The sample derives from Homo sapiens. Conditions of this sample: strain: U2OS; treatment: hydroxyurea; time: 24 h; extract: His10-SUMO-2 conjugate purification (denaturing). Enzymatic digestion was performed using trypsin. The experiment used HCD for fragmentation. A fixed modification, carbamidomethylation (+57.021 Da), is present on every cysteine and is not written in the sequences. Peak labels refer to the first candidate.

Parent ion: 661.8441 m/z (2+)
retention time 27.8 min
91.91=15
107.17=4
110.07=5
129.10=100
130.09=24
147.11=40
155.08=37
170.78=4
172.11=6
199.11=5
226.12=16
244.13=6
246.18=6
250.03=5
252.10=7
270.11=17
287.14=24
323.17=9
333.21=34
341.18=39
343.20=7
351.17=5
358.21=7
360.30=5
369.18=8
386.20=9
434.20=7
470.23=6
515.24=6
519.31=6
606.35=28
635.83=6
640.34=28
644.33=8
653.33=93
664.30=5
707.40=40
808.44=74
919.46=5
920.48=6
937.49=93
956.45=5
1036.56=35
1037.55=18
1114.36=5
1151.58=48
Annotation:
* 129.10 = y1-H2O
* 130.09 = y1-NH3
* 147.11 = y1
* 172.11 = b1
* 246.18 = y2
* 270.11 = b2-NH3
* 287.14 = b2
* 333.21 = y3
* 358.21 = a3
* 369.18 = b3-NH3
* 386.20 = b3
* 519.31 = y5
* 606.35 = y6
* 653.33 = precursor-NH3 2+
* 707.40 = y7
* 808.44 = y8
* 937.49 = y9
* 1036.56 = y10
* 1151.58 = y11
Best hit: (carb)-KDVETTSSVSVK (confidence 99%)
Monoisotopic mass: 1321.6725 Da
Precursor error: +0.8 ppm
Explained intensity: 72%
Bond coverage: 10 of 11
Protein match: BRCA1-A complex subunit RAP80 (UIMC1, Q96RL1)
Protein positions: 20-31
Species: Homo sapiens